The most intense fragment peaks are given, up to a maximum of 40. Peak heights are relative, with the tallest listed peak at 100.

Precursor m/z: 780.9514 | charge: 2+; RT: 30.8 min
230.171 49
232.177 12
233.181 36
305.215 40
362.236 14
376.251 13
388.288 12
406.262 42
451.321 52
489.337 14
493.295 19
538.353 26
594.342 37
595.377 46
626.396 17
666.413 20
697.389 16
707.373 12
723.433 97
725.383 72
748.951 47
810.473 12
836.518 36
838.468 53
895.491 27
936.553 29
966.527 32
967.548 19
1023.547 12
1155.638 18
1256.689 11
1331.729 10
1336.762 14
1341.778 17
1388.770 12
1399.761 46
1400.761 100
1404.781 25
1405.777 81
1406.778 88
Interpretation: (+304.21)-TSTMIGAGSK(+304.21)
Confidence: almost certain
Modifications: a TMTpro tag on the N-terminus and a TMTpro tag on K10 | Calculated mass: 1559.8838 Da | Explained intensity: 50% | Bonds covered: 9 of 9 | Neutral mass: 1559.888 Da | Order not shown by the fragments: none
Annotation:
- cleaved tag, 305.215
- b1, 406.262
- y1, 451.321
- b2, 493.295
- y2, 538.353
- b3, 594.342
- y3, 595.377
- y4, 666.413
- a4, 697.389
- b4-H2O, 707.373
- y5, 723.433
- b4, 725.383
- a5, 810.473
- y6, 836.518
- b5, 838.468
- b6, 895.491
- b7, 966.527
- b8, 1023.547
- y9, 1155.638

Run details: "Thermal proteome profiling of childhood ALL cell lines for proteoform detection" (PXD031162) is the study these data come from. The sample was taken from Homo sapiens. Conditions of this sample: material: cells; health: childhood B cell precursor acute lymphoblastic leukemia; extract: soluble protein after heat treatment; fraction: 57. Proteolysis: trypsin. The fragmentation method was HCD, and the measurements were made on Q Exactive HF.